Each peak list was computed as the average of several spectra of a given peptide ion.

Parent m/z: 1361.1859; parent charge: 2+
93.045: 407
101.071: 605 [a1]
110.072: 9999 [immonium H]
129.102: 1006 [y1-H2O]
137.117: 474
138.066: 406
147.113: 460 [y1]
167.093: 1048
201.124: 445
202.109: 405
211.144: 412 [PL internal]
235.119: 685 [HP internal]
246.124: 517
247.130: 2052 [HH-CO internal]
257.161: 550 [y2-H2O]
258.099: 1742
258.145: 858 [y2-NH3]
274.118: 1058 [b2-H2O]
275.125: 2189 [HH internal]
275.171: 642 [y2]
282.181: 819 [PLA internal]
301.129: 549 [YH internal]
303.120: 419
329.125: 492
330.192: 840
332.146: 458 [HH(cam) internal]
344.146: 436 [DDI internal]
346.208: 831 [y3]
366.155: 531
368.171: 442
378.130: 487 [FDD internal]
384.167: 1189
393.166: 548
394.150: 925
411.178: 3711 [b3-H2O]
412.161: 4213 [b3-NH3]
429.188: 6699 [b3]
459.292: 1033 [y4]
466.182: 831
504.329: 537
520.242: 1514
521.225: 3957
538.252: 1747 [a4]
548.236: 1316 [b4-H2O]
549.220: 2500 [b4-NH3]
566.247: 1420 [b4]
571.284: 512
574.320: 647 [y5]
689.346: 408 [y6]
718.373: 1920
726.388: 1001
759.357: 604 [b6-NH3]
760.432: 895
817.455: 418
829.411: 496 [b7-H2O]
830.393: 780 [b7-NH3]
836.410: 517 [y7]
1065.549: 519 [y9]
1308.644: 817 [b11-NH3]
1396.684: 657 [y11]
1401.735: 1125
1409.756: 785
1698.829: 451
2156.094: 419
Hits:
1) QYHHPLAIHLDHH(cam)TKFDDIAQK, low, 50%
2) QYHHPLAIHLDH(cam)HTKFDDIAQK, low, 45%
Protein match: D-tagatose-1,6-bisphosphate aldolase subunit GatY (gatY, P0C8J6)
Location: 72-93
Organism: Escherichia coli

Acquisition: Organism: Escherichia coli. Peptides were fragmented with HCD.